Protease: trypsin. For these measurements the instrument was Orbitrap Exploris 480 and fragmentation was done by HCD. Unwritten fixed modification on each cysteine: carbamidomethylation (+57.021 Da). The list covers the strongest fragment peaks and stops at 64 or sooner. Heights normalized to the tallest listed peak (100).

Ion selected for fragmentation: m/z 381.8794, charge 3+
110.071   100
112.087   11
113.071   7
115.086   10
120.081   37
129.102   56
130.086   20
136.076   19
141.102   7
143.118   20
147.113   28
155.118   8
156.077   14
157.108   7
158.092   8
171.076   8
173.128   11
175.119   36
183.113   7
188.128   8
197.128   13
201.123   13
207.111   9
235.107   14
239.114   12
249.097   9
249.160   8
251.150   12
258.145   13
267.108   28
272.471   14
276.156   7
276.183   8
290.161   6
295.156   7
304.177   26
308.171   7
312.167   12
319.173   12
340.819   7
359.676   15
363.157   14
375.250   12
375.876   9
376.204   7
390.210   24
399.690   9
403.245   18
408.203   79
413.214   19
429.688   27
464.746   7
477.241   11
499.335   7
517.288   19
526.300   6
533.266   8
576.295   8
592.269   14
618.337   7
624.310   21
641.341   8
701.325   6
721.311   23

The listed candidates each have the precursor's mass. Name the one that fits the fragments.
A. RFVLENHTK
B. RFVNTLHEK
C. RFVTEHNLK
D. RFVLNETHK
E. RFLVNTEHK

Final answer: B, RFVNTLHEK.

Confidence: firm, 99%
Labelled peaks:
  110.071 immonium H
  129.102 y1-H2O
  120.081 immonium F
  147.113 y1
  304.177 b2
  130.086 y1-NH3
  517.288 b4
  413.214 y3
  403.245 b3
  258.145 y2-H2O
  375.250 a3
  112.087 immonium R-NH3
  375.876 parent-H2O^3
  207.111 y3^2
  276.183 a2
  618.337 b5
  276.156 y2
  376.204 parent-NH3^3
  526.300 y4